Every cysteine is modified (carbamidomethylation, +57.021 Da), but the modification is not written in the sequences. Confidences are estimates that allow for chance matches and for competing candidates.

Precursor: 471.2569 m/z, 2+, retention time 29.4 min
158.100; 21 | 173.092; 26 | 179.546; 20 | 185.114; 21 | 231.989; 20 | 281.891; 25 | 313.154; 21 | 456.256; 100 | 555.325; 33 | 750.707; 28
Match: ATVDVPPSR, high
Formula: C40H68N12O14 | Theoretical neutral mass: 940.4978 Da | Mass error: +1.5 ppm | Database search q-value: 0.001 | From protein: Protein Jumonji (Jarid2, Q62315) | Protein's organism: Mus musculus
Fragment assignments: b2 at 173.092 | y4 at 456.256 | y5 at 555.325

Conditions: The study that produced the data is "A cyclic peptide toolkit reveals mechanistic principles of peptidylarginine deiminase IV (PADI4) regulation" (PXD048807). The sample originates from Mus musculus. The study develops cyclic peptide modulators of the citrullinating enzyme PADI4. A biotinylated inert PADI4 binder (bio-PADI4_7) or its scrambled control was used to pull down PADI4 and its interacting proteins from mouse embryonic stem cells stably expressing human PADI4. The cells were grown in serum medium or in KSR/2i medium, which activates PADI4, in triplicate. Sample conditions: strain: E14 mouse embryonic stem cells; material: cell lysate; genotype: stable expression of human PADI4; extract: cyclic peptide pull-down. The proteins were cleaved with trypsin. The fragmentation method was HCD, and the measurements were made on Q Exactive.